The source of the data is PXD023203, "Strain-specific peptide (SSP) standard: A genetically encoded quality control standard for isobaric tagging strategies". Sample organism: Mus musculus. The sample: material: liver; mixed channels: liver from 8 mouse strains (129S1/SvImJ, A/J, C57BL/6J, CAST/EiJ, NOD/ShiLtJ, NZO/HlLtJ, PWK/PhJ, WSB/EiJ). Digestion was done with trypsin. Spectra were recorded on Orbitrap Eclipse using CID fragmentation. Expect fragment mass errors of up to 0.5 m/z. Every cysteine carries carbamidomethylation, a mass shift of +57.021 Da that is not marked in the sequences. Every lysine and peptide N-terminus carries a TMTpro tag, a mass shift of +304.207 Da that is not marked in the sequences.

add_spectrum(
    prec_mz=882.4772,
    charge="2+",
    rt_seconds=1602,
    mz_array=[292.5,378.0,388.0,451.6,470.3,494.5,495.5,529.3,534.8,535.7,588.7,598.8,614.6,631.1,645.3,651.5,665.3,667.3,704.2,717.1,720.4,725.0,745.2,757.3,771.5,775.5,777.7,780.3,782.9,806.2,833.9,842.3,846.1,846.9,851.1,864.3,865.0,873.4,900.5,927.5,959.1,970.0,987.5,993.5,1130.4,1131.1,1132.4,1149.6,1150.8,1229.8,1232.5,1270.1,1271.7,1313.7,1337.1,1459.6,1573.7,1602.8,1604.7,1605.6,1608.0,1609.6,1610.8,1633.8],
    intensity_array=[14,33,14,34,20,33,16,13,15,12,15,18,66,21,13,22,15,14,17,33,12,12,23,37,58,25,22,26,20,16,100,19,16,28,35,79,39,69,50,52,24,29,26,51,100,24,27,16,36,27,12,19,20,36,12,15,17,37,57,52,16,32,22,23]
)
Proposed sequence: TEVHESYYK [very strong]
Molecular formula: C68[13C]14H124N14[15N]4O24
Calculated mass: 1762.9387 Da
Precursor mass error: +0.7 ppm
Intensity explained: 35%
Bonds covered: 7 of 8
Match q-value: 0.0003
Neutral mass: 1762.940 Da
Ion assignments:
1130.4,y6
864.3,y4
873.4,prec-H2O(2+)
614.6,y2
771.5,b4
993.5,y5
900.5,b5
1313.7,b8
1150.8,b7
451.6,y1
494.5,b6(2+)
1229.8,y7
987.5,b6